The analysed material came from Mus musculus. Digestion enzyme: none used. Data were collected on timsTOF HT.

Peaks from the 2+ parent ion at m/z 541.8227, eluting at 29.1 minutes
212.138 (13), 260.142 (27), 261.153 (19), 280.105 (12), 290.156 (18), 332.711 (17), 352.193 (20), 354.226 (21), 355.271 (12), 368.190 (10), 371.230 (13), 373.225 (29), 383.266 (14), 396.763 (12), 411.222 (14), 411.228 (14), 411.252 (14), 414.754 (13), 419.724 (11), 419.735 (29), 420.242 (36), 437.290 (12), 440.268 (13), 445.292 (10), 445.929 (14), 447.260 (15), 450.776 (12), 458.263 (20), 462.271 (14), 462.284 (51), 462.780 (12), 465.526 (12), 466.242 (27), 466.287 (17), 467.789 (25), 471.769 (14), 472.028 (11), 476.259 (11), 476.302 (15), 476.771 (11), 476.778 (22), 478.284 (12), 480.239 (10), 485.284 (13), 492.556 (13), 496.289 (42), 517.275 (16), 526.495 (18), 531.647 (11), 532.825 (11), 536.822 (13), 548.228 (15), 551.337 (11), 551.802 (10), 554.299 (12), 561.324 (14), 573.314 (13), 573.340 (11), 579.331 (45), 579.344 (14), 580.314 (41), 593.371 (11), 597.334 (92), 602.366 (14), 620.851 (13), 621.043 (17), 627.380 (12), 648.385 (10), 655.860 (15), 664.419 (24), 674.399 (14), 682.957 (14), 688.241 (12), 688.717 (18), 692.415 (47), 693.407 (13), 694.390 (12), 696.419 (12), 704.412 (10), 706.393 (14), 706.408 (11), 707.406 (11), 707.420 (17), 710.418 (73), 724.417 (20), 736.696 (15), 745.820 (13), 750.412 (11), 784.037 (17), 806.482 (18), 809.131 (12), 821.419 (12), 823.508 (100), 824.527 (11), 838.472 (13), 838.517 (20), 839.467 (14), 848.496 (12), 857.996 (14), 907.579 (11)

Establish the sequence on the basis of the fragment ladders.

The precursor appears at m/z 541.8227 with charge 2+; its neutral mass is 1081.631 Da.

y ions: C-terminus first, starting mass water plus a proton (19.018):
y 496.289: +477.271 = a stretch that the mass alone does not identify
y 597.334: +101.045 = T
y 710.418: +113.084 = L/I
y 823.508: +113.090 = L/I
Mass difference, last y ion to MH+: 259.13 = a gap consistent with C + R, or K + M

The b-ion series, read from the N-terminus, with a start of 1.007 (one proton):
b2 260.142: +259.135 = a gap consistent with K + M
b3 373.225: +113.083 = L/I
b 724.417: +351.192 = a stretch that the mass alone does not identify
b 838.472: +114.055 = N
Delta (MH+ - H2O - last b): 226.16 = possibly L/I + L/I

Given the precursor mass, the b ion at 724.417 and the y ion at 496.289 break bonds that are 137.06 apart: H

What the steps support is [259.135]LLTHN[226.16]; they leave the rest open. Any L could be I.

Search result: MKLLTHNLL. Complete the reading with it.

Gap 259.135 -> MK (259.135)
Gap 226.16 -> LL (226.168)
The whole peptide comes to 1081.632 Da, against 1081.631 measured.

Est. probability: 99%
Ions assigned: 496.289 (y4), 597.334 (y5 +T), 710.418 (y6 +L), 823.508 (y7 +L), 476.302 (y8++ +K), 260.142 (b2 +MK), 373.225 (b3 +L), 724.417 (b6 +LTH), 838.472 (b7 +N), 419.735 (b7++), 579.331 (y5-H2O), 580.314 (y5-NH3), 692.415 (y6-H2O), 806.482 (y7-NH3), 467.789 (y8-NH3++), 706.408 (b6-H2O), 411.222 (b7-NH3++), 696.419 (a6), 532.825 (parent-H2O++), 355.271 (int. KLL), 466.242 (int. LTHN)